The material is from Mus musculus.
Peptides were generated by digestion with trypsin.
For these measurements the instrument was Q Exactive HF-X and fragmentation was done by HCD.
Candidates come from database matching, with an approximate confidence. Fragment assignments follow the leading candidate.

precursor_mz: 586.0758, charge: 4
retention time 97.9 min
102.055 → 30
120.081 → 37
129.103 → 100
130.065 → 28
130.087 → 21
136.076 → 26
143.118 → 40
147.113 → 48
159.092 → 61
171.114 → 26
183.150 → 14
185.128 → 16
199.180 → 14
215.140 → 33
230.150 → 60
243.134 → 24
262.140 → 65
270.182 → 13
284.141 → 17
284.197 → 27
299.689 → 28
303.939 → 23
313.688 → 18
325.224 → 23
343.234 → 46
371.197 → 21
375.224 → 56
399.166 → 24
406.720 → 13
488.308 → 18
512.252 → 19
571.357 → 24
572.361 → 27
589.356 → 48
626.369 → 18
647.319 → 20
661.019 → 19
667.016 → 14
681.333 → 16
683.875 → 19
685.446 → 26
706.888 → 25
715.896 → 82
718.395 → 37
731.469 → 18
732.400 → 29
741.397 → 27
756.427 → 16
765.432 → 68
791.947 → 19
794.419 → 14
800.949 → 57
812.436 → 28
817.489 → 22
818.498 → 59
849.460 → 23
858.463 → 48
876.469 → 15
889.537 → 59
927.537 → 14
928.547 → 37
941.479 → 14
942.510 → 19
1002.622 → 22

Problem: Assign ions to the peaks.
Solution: 129.103 y_1-H2O, 715.896 y_13++, 765.432 y_14++, 262.140 y_2, 159.092 immonium W, 230.150 b_2, 800.949 y_15++, 375.224 y_3, 858.463 y_16++, 147.113 y_1, 589.356 y_5, 343.234 b_3, 718.395 y_6, 215.140 int. TI, 102.055 immonium E, 732.400 b_20+++, 812.436 b_7, 741.397 b_6, 706.888 y_13-H2O++, 399.166 int. PWD, 243.134 int. LE, 325.224 b_3-H2O, 849.460 y_16-H2O++, 130.087 y_1-NH3, 371.197 b_6++, 512.252 int. LPWD, 683.875 b_12++, 791.947 y_15-H2O++, 488.308 y_4, 313.688 b_5++, 626.369 b_5, 284.141 int. PW, 756.427 y_14-H2O++, 876.469 y_8, 667.016 y_18+++, 794.419 b_7-H2O, 406.720 b_7++

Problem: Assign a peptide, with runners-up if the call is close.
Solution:
1. TKLPWDAVGRLEVGTETIIDK (99%)
Probable second peptide in the scan: GIIASSIGTILK (2+, m/z 586.87): 171.114 b_2, 284.197 b_3, 731.469 y_7, 818.498 y_8, 889.537 y_9, 1002.622 y_10